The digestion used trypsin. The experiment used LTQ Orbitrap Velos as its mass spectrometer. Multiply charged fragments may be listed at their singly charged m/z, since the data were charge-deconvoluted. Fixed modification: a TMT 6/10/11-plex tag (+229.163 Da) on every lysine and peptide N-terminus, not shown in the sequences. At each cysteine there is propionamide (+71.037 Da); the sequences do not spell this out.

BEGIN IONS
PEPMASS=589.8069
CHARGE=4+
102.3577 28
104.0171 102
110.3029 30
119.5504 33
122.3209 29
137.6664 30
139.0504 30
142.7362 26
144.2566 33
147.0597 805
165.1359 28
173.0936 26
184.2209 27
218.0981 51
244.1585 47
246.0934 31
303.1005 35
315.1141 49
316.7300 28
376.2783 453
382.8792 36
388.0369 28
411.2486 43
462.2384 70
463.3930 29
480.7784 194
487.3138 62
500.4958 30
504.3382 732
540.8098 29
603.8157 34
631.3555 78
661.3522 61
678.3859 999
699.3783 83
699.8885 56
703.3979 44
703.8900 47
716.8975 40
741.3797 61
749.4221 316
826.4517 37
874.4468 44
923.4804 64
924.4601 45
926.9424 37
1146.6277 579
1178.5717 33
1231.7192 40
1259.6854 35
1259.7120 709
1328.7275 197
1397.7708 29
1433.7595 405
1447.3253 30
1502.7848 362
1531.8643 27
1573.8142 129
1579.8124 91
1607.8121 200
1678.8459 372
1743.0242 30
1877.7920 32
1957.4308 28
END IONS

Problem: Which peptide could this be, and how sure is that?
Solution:
1) KEEDWICCACQK (0.99)

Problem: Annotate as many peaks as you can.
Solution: [(376.2783, "y1"), (504.3382, "y2"), (678.3859, "y3"), (749.4221, "y4"), (462.2384, "y5++"), (480.7784, "b4++"), (1146.6277, "b5"), (1259.7120, "b6"), (1433.7595, "b7"), (1607.8121, "b8"), (1678.8459, "b9"), (926.9424, "b10++"), (487.3138, "y2-NH3"), (244.1585, "y2-NH3++"), (661.3522, "y3-NH3"), (1231.7192, "a6"), (1579.8124, "a8"), (218.0981, "CA-CO internal"), (246.0934, "CA internal")]

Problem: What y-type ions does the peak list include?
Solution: y1, y2, y3, y4 and y5.

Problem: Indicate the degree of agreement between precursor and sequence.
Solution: The error is -0.4 ppm, given a calculated m/z of 589.8071.

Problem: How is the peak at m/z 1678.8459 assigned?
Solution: The signal at m/z 1678.8459 is annotated b9: the first 9 residues (KEEDWICCA), charge 1+.